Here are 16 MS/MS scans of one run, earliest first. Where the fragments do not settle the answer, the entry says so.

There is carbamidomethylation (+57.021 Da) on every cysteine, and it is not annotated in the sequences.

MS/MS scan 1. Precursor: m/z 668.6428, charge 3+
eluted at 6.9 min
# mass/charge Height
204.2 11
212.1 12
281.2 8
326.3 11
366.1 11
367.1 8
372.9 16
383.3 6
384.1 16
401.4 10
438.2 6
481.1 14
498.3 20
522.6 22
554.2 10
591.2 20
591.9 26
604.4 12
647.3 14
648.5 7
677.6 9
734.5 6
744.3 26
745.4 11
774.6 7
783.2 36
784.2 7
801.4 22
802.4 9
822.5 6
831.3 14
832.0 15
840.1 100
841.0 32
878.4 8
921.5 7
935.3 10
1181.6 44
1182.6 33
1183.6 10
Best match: unidentified

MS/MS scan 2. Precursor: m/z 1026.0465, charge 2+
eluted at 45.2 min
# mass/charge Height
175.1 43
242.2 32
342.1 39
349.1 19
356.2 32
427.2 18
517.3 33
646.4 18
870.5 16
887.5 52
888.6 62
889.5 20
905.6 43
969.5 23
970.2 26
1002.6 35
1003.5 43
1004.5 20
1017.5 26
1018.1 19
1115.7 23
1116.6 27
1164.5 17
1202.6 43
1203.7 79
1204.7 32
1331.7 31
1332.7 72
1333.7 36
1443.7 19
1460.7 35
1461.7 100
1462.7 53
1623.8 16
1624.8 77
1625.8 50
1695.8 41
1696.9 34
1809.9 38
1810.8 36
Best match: IKNAYEESLDQ[Deamidated]LETLKR
P(correct): 30%
Close rivals: nothing close
Matched peaks:
| m/z | ion |
|---|---|
| 175.1 | y1 |
| 242.2 | b2 |
| 356.2 | b3 |
| 427.2 | b4 |
| 517.3 | y4 |
| 646.4 | y5 |
| 870.5 | y7-H2O |
| 888.6 | y7 |
| 889.5 | y7+i |
| 905.6 | y15²⁺ |
| 969.5 | y16²⁺ |
| 1003.5 | y8 |
| 1004.5 | y8+i |
| 1116.6 | y9 |
| 1203.7 | y10 |
| 1204.7 | y10+i |
| 1332.7 | y11 |
| 1333.7 | y11+i |
| 1443.7 | y12-H2O |
| 1461.7 | y12 |
| 1462.7 | y12+i |
| 1624.8 | y13 |
| 1625.8 | y13+i |
| 1695.8 | y14 |
| 1696.9 | y14+i |
| 1809.9 | y15 |
| 1810.8 | y15+i |

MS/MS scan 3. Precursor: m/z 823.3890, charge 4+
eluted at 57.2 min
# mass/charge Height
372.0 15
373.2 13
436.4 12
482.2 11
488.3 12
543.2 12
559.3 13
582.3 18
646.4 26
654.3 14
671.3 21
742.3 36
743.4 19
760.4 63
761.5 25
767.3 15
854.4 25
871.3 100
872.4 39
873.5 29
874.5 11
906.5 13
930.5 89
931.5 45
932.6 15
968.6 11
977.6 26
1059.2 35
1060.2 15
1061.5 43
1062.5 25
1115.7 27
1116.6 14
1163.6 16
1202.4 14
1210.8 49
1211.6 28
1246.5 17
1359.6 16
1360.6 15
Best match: QREEQAEPD[Dehydrated]GTEEADKSAYLMGLNSADLLK
P(correct): 25%
Close rivals: QREEQAEPDGTEEAD[Dehydrated]KSAYLMGLNSADLLK 25%; QREEQAEPDGT[Dehydrated]EEADKSAYLMGLNSADLLK 15%; QREEQAEPDGTE[Dehydrated]EADKSAYLMGLNSADLLK 10%
Matched peaks under the best match:
| m/z | ion |
|---|---|
| 373.2 | y3 |
| 436.4 | b7²⁺ |
| 488.3 | y4 |
| 543.2 | b4 |
| 559.3 | y5 |
| 646.4 | y6 |
| 654.3 | b5-NH3 |
| 671.3 | b5 |
| 742.3 | b6 |
| 760.4 | y7 |
| 761.5 | y7+i |
| 854.4 | b7-NH3 |
| 871.3 | b7 |
| 872.4 | b7+i |
| 873.5 | y8 |
| 874.5 | y8+i |
| 930.5 | y9 |
| 931.5 | y9+i |
| 968.6 | b18-H2O²⁺ or b8 |
| 977.6 | b18²⁺ |
| 1059.2 | b19²⁺ |
| 1061.5 | y10 |
| 1062.5 | y10+i |
| 1115.7 | b20²⁺ |
| 1210.8 | y23²⁺ |

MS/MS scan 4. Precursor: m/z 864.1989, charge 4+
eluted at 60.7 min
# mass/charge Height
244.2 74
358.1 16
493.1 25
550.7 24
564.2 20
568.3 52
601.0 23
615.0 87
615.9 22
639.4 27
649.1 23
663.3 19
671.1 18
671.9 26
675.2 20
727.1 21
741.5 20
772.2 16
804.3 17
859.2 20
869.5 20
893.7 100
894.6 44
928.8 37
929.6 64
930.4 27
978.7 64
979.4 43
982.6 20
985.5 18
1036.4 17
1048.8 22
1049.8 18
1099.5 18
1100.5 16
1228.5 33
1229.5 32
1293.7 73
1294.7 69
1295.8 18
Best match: IWHHTFYNELRVAPEEHPTLLTEAPLNPK as its M+1 isotope
P(correct): 50%
Close rivals: IWHHTFYNELR[Deamidated]VAPEEHPTLLTEAPLNPK 30%; IWHHTFYN[Deamidated]ELRVAPEEHPTLLTEAPLNPK 5%
Matched peaks under the best match:
| m/z | ion |
|---|---|
| 244.2 | y2 |
| 358.1 | y3 |
| 493.1 | b7²⁺ |
| 568.3 | y5 |
| 615.0 | b9²⁺ |
| 639.4 | y6 |
| 675.2 | b5 |
| 869.5 | y8 |
| 893.7 | y16²⁺ |
| 928.8 | y17²⁺ |
| 978.7 | y18²⁺ |
| 982.6 | y9 |
| 985.5 | b7 |
| 1099.5 | b8 |
| 1228.5 | b9 |
| 1229.5 | b9+i |
| 1293.7 | y12 |
| 1294.7 | y12+i |

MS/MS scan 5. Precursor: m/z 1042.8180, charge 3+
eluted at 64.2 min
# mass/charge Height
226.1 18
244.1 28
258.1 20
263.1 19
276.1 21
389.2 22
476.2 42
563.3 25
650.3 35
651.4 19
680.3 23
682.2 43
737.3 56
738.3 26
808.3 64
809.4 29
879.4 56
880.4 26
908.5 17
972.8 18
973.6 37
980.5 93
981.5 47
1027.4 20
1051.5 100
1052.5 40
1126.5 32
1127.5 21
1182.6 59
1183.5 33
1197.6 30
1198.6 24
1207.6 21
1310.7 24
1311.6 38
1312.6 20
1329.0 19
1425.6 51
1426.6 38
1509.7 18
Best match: none found

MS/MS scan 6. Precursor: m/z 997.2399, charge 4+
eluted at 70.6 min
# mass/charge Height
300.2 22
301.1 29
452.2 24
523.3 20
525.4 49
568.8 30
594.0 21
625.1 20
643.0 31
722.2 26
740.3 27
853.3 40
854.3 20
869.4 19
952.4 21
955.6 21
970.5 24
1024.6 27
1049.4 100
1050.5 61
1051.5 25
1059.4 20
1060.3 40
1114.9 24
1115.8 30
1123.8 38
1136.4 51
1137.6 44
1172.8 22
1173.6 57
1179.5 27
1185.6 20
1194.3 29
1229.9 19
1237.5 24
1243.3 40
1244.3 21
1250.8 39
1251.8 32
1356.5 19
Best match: MVSLLQEKNDLQLQVQ[Deamidated]AEQDNLADAEERCDQLIK
P(correct): 15%
Close rivals: MVSLLQEKNDLQLQVQAEQDN[Deamidated]LADAEERCDQLIK 10%; MVSLLQEKNDLQLQVQAEQ[Deamidated]DNLADAEERCDQLIK 10%; MVSLLQEKNDLQLQVQAEQDNLADAEERCDQ[Deamidated]LIK 10%
Matched peaks under the best match:
| m/z | ion |
|---|---|
| 300.2 | b3-H2O |
| 970.5 | b17²⁺ |
| 1059.4 | y18²⁺ |
| 1123.8 | y19²⁺ |
| 1173.6 | y20²⁺ |
| 1237.5 | y21²⁺ |
| 1243.3 | b32³⁺ |

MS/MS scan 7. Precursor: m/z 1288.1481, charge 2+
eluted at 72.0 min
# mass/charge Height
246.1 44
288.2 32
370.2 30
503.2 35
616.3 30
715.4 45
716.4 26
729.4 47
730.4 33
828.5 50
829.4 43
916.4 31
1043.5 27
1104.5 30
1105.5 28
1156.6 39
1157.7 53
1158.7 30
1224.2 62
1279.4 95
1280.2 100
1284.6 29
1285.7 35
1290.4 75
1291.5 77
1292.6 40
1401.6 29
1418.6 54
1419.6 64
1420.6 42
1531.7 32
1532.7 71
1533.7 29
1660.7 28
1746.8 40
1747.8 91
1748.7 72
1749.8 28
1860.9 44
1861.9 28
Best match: KKLETDISQIQ[Deamidated]GEMEDIIQEAR
P(correct): 65%
Close rivals: KKLETDISQ[Deamidated]IQGEMEDIIQEAR 15%
Matched peaks under the best match:
| m/z | ion |
|---|---|
| 246.1 | y2 |
| 370.2 | b3 |
| 503.2 | y4 |
| 616.3 | y5 |
| 715.4 | b6 |
| 716.4 | b6+i |
| 729.4 | y6 |
| 828.5 | b7 |
| 1043.5 | b9 |
| 1104.5 | y9 |
| 1156.6 | b10 |
| 1224.2 | y21²⁺ |
| 1279.4 | precursor-H2O²⁺ |
| 1285.7 | b11 |
| 1290.4 | y11 |
| 1401.6 | y12-H2O |
| 1419.6 | y12 |
| 1420.6 | y12+i |
| 1532.7 | y13 |
| 1533.7 | y13+i |
| 1660.7 | y14 |
| 1747.8 | y15 |
| 1748.7 | y15+i |
| 1860.9 | y16 |
| 1861.9 | y16+i |

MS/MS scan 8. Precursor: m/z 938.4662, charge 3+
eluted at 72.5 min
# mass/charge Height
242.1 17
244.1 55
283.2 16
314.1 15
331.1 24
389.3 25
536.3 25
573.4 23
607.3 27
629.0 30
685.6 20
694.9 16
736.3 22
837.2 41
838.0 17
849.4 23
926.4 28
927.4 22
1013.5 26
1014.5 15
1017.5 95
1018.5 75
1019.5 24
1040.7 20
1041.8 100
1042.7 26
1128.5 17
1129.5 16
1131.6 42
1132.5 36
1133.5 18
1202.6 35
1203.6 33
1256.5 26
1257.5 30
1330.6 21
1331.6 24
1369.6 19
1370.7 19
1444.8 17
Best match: DQSPGKGTLEDQIIQAN[Deamidated]PALEAFGNAK
P(correct): 45%
Close rivals: DQSPGKGTLEDQIIQ[Deamidated]ANPALEAFGNAK 30%; DQSPGKGTLEDQ[Deamidated]IIQANPALEAFGNAK 10%; DQSPGKGTLEDQIIQANPALEAFGNAK as its M+1 isotope 5%
Protein: Myosin-7 (MYH7, P12883)
Matched peaks under the best match:
| m/z | ion |
|---|---|
| 244.1 | b2 |
| 314.1 | y3-H2O or b3-NH3 |
| 331.1 | b3 |
| 389.3 | y4 |
| 536.3 | y5 |
| 607.3 | y6 |
| 629.0 | b12²⁺ |
| 685.6 | b13²⁺ |
| 736.3 | y7 |
| 849.4 | y8 |
| 1013.5 | b10 |
| 1014.5 | b10+i |
| 1017.5 | y10 |
| 1018.5 | y10+i |
| 1128.5 | b11 |
| 1132.5 | y11 |
| 1133.5 | y11+i |
| 1203.6 | y12 |
| 1256.5 | b12 |
| 1331.6 | y13 |
| 1369.6 | b13 |
| 1370.7 | b13+i |
| 1444.8 | y14 |

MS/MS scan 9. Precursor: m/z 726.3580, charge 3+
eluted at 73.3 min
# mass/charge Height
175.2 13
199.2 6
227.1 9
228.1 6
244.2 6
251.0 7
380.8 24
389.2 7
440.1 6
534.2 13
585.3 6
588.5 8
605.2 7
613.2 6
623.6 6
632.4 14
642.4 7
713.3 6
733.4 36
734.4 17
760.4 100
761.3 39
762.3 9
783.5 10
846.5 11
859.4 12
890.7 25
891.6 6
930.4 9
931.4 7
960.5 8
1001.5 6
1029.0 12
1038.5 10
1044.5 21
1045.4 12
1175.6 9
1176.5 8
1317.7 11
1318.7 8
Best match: GDTSMLKPTLMAAVPEIMDR as its M+1 isotope
P(correct): 35%
Close rivals: nothing close
Matched peaks:
| m/z | ion |
|---|---|
| 175.2 | y1 |
| 380.8 | y6²⁺ |
| 534.2 | y4 |
| 588.5 | b11²⁺ |
| 605.2 | b6 |
| 713.3 | y13-H2O²⁺ |
| 733.4 | b7 |
| 734.4 | b7+i |
| 760.4 | y6 |
| 761.3 | y6+i |
| 859.4 | y7 |
| 930.4 | y8 |
| 931.4 | b9 |
| 1044.5 | b10 |
| 1045.4 | b10+i |
| 1175.6 | b11 |
| 1176.5 | b11+i |
| 1317.7 | b13 |
| 1318.7 | b13+i |

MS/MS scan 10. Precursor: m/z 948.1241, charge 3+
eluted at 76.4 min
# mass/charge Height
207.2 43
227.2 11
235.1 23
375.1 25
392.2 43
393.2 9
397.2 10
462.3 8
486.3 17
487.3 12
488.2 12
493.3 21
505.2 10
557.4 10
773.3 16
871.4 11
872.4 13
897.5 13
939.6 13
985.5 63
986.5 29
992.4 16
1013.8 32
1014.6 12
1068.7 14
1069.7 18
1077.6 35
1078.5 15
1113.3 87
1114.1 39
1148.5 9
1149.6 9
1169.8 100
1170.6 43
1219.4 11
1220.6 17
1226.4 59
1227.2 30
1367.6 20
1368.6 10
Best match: SFR[Deamidated]ILAQMTGTEFMQDPDEEALRR
P(correct): 40%
Close rivals: nothing close
Matched peaks:
| m/z | ion |
|---|---|
| 207.2 | a2 |
| 235.1 | b2 |
| 375.1 | b3-NH3 |
| 392.2 | b3 |
| 393.2 | b3+i |
| 493.3 | y8²⁺ |
| 505.2 | b4 |
| 773.3 | y6 |
| 871.4 | y7-NH3 |
| 897.5 | y15²⁺ |
| 985.5 | y8 |
| 986.5 | y8+i |
| 1013.8 | y17²⁺ |
| 1077.6 | y18²⁺ |
| 1113.3 | y19²⁺ |
| 1169.8 | y20²⁺ |
| 1226.4 | y21²⁺ |

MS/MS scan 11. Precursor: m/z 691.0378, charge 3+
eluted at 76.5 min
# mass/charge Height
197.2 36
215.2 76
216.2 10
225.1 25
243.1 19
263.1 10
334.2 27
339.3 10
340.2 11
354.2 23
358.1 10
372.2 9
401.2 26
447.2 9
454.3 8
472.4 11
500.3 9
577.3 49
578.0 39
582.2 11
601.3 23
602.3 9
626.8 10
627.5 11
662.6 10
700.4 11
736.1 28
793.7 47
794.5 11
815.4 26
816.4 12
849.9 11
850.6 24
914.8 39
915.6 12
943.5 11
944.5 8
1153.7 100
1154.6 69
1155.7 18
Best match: EIELDFAVPLKDVTVPER as its M+1 isotope
P(correct): 55%
Close rivals: nothing close
Matched peaks:
| m/z | ion |
|---|---|
| 215.2 | a2 |
| 225.1 | b2-H2O |
| 243.1 | b2 |
| 354.2 | b3-H2O |
| 372.2 | b3 |
| 401.2 | y3 |
| 472.4 | y8²⁺ |
| 500.3 | y4 |
| 577.3 | y10²⁺ |
| 582.2 | b5-H2O |
| 601.3 | y5 |
| 602.3 | y5+i |
| 626.8 | y11²⁺ |
| 662.6 | y12²⁺ |
| 700.4 | y6 |
| 736.1 | y13²⁺ |
| 793.7 | y14²⁺ |
| 815.4 | y7 |
| 816.4 | y7+i |
| 849.9 | y15²⁺ |
| 914.8 | y16²⁺ |
| 943.5 | y8 |
| 944.5 | y8+i |
| 1153.7 | y10 |
| 1154.6 | y10+i |

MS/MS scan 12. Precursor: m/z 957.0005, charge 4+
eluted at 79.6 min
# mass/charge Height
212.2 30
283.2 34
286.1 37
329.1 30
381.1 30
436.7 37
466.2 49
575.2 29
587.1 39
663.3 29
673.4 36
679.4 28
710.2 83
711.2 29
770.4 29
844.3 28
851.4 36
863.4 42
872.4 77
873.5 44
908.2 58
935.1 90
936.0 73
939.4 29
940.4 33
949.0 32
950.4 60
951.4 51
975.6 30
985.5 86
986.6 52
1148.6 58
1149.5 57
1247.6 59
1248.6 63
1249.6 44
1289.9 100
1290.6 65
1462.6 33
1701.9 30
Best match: KGSITSVQAIYVPADD[Dehydrated]LTDPAPATTFAHLDATTVLSR
P(correct): 10%
Close rivals: KGSITSVQAIYVPAD[Dehydrated]DLTDPAPATTFAHLDATTVLSR 10%; KGSITSVQAIYVPADDLTD[Dehydrated]PAPATTFAHLDATTVLSR 10%; KGSITSVQAIYVPADDLT[Dehydrated]DPAPATTFAHLDATTVLSR 5%
Matched peaks under the best match:
| m/z | ion |
|---|---|
| 436.7 | b9²⁺ |
| 575.2 | y5 |
| 673.4 | b7 |
| 844.3 | y8-H2O |
| 872.4 | b9 |
| 873.5 | b9+i |
| 935.1 | y18²⁺ |
| 975.6 | y9 |
| 985.5 | b10 |
| 986.6 | b10+i |
| 1148.6 | b11 |
| 1247.6 | b12 |
| 1248.6 | b25²⁺ |
| 1289.9 | y25²⁺ |

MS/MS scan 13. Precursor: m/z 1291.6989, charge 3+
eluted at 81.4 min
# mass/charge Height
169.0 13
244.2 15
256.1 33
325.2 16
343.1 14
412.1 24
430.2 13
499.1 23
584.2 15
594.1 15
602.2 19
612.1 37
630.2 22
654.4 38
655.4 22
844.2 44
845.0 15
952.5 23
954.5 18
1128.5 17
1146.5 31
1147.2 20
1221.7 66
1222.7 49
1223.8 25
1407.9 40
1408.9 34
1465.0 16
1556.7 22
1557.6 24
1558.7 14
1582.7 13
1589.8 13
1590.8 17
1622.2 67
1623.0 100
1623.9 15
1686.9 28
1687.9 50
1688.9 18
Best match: SPASSSLPAFLPTTHSPPGPQQPPASLPGLTAQPLLSPK as its M+1 isotope
P(correct): 85%
Close rivals: nothing close
Formula: C176H279N45O53; Intensity explained: 49%; Protein: Tensin-1 (TNS1, Q9HBL0); Residues the ladder does not order: S1-A3, S6-L7, P8-L11, P12-S16, P17-Q22, P24-L27, P28-L30, T31-Q33, P34-S37, P38-K39
Matched peaks:
| m/z | ion |
|---|---|
| 244.2 | y2 |
| 256.1 | b3 |
| 343.1 | b4 |
| 412.1 | b5-H2O |
| 430.2 | b5 |
| 499.1 | b6-H2O |
| 630.2 | b7 |
| 654.4 | y6 |
| 844.2 | y17²⁺ |
| 954.5 | y9 |
| 1146.5 | y23²⁺ |
| 1221.7 | y12 |
| 1222.7 | y12+i |
| 1407.9 | y28²⁺ |
| 1589.8 | y16 |
| 1622.2 | y32²⁺ |
| 1686.9 | y17 |

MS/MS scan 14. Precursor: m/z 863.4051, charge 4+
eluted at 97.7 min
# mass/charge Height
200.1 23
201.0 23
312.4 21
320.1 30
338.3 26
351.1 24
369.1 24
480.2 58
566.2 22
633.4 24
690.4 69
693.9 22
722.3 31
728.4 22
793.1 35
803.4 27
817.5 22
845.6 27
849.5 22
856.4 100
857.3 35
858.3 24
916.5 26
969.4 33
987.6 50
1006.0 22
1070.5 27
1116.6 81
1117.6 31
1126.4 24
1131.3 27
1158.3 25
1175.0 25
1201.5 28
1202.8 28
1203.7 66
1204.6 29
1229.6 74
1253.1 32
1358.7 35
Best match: SSYLNIVGLVGSIDNDFCGTDMTIGTDSALHR + a sodium ion in place of a proton (+21.982 Da) (site open)
P(correct): 40%
Close rivals: nothing close
Matched peaks:
| m/z | ion |
|---|---|
| 320.1 | b3-H2O |
| 566.2 | y5-NH3 |
| 856.4 | y8 |
| 857.3 | y8+i |
| 969.4 | y9 |
| 1006.0 | y18²⁺ |
| 1070.5 | y10 |
| 1116.6 | b21-H2O²⁺ |
| 1131.3 | y20²⁺ |
| 1175.0 | y21²⁺ |
| 1201.5 | y11 |
| 1202.8 | y22²⁺ |

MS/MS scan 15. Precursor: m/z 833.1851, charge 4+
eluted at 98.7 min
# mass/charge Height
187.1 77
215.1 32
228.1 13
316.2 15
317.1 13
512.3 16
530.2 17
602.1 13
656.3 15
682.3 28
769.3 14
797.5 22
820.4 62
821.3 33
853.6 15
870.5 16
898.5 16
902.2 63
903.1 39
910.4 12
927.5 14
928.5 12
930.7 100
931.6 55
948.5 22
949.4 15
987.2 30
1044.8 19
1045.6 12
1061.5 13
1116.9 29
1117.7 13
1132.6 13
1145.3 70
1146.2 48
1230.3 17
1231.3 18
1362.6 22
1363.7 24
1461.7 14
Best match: TITDVIN[Deamidated]IGIGGSDLGPLMVTEALKPYSSGGPR
P(correct): 80%
Close rivals: TITDVINIGIGGSDLGPLMVTEALKPYSSGGPR as its M+1 isotope 10%
Protein: Glucose-6-phosphate isomerase (GPI, P06744)
Matched peaks under the best match:
| m/z | ion |
|---|---|
| 187.1 | a2 |
| 215.1 | b2 |
| 316.2 | b3 |
| 512.3 | b5-H2O |
| 530.2 | b5 |
| 682.3 | y13²⁺ |
| 820.4 | y8 |
| 821.3 | y8+i |
| 853.6 | y16²⁺ |
| 902.2 | y17²⁺ |
| 910.4 | b9-H2O |
| 930.7 | y18²⁺ |
| 948.5 | y9 |
| 949.4 | y9+i |
| 987.2 | y19²⁺ |
| 1044.8 | y20²⁺ |
| 1061.5 | y10 |
| 1116.9 | y22²⁺ |
| 1132.6 | y11 |
| 1145.3 | y23²⁺ |
| 1230.3 | y25²⁺ |
| 1362.6 | y13 |
| 1363.7 | y13+i |
| 1461.7 | y14 |

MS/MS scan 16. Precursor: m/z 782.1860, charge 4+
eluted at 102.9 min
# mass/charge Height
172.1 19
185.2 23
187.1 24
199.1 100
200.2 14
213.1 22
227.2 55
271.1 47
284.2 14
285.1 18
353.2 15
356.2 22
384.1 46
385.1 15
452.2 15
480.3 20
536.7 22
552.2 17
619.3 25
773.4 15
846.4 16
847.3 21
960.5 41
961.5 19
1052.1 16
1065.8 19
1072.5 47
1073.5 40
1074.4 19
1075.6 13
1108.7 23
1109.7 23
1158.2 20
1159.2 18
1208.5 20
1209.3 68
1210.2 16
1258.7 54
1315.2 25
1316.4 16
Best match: LLGNVLVTVLAIHFGKEFTPEVQASWQK as its M+1 isotope
P(correct): 80%
Close rivals: nothing close
Matched peaks:
| m/z | ion |
|---|---|
| 199.1 | a2 |
| 227.2 | b2 |
| 284.2 | b3 |
| 480.3 | b5-NH3 |
| 536.7 | y9²⁺ |
| 619.3 | y5 |
| 846.4 | y7 |
| 960.5 | y16²⁺ |
| 1052.1 | y18²⁺ |
| 1065.8 | a11 |
| 1072.5 | y9 |
| 1073.5 | y9+i |
| 1108.7 | y19²⁺ |
| 1158.2 | y20²⁺ |
| 1208.5 | y21²⁺ |
| 1315.2 | y23²⁺ |

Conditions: The sample was taken from Homo sapiens. Sample conditions: material: skeletal muscle biopsy; clinical group: healthy (no neuromuscular disorder); extract: whole tissue protein lysate, tryptic digest. Protease: trypsin. The mass spectrometer used was Orbitrap Fusion Lumos, with HCD as the fragmentation method. Expect fragment mass errors of up to 0.5 m/z.